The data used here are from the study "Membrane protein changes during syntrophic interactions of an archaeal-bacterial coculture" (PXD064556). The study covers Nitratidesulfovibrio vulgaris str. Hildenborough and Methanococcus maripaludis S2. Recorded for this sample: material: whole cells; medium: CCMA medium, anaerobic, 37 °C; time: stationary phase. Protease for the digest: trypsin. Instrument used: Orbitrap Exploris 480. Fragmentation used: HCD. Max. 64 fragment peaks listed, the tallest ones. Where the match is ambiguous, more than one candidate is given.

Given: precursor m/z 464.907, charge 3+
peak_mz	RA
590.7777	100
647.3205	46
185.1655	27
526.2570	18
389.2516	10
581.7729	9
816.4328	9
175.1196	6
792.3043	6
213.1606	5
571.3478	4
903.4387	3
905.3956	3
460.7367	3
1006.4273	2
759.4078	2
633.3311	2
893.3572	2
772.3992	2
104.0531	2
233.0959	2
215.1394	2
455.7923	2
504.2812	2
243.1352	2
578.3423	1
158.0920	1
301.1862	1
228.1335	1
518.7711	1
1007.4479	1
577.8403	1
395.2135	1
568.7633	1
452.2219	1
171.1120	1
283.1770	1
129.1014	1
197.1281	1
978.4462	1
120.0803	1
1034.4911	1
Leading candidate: VIEMMREDTLR [secure]
Molecular formula: C57H101N17O19S2; Calculated monoisotopic mass: 1391.6901 Da; Matched intensity: 83%; Protein match: 3-deoxy-D-manno-octulosonate cytidylyltransferase (DVU_0341, Q72F73); Protein positions: 241-251; Taxon: Nitratidesulfovibrio vulgaris
Assignments: 175.1196 (y1); 389.2516 (y3); 504.2812 (y4); 395.2135 (y6++); 460.7367 (y7++); 526.2570 (y8++); 590.7777 (y9++); 647.3205 (y10++); 213.1606 (b2); 158.0920 (y1-NH3); 772.3992 (y6-NH3); 903.4387 (y7-NH3); 452.2219 (y7-NH3++); 581.7729 (y9-H2O++); 185.1655 (a2); 197.1281 (int(TL-H2O)); 215.1394 (int(TL)); 243.1352 (int(IE)); 104.0531 (immonium M)
Probably co-isolated: IGGMPVIDK, 2+, precursor 465.26. Ions: 171.1120 (b2); 228.1335 (b3); 571.3478 (y5); 759.4078 (y7); 816.4328 (y8)